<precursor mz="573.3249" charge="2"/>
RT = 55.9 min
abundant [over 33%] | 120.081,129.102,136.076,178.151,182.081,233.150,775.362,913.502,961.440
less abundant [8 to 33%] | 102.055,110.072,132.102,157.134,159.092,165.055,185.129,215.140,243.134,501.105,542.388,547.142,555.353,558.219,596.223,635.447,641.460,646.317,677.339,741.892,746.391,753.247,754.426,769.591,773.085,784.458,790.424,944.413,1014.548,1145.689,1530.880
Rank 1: KEALIAASETL
Confidence: highly likely, 90%
Alternatives: nothing close
Modifications: none; Bonds covered: 4 of 10; From protein: Structural maintenance of chromosomes protein 4 (SMC4, Q9NTJ3); Protein positions: 524-534; Protein's organism: Homo sapiens; Observed mass: 1144.635 Da
Fragment assignments:
y1+	132.102
y2+	233.150
b5+	555.353
b8+	784.458
b9+	913.502
b10+	1014.548
y2-H2O+	215.140
E immonium	102.055

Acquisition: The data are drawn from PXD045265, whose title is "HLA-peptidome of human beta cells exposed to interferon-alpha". The sample comes from Homo sapiens. Sample details: strain: ECN90 beta-cell line; material: pancreatic beta cells; treatment: interferon-alpha; fraction: even HPLC fractions pool. The peptides went into the measurement without being digested by a protease. Spectra from Q Exactive HF.